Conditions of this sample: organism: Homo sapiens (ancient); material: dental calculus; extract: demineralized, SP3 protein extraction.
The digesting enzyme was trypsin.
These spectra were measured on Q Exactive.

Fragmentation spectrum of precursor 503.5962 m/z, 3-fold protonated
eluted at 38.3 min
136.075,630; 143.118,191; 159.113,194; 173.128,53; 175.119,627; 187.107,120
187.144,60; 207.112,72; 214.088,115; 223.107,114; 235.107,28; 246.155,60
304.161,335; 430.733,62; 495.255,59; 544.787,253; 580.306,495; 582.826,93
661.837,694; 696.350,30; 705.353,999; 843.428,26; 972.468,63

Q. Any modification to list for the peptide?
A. Yes. What should be reported: deamidation on Q12.

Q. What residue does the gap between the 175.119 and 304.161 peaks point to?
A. Observed 129.042, residue mass 129.043, matched to glutamine (Q) with deamidation.

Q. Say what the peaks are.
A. 136.075 -> imm Y; 159.113 -> a2; 175.119 -> y1; 187.107 -> b2; 207.112 -> int(YA-CO); 235.107 -> int(YA); 304.161 -> y2; 430.733 -> y7(2+); 495.255 -> y8(2+); 544.787 -> y9(2+); 580.306 -> y10(2+); 661.837 -> y11(2+); 696.350 -> y12-H2O(2+); 705.353 -> y12(2+); 843.428 -> y7-NH3; 972.468 -> y8-NH3

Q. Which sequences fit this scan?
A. VSYAVEATRVEQ(deam)R
Est. probability: 99%

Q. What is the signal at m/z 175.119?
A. The ion y1 gives the peak at m/z 175.119; it corresponds to the last residue (R), charge 1+.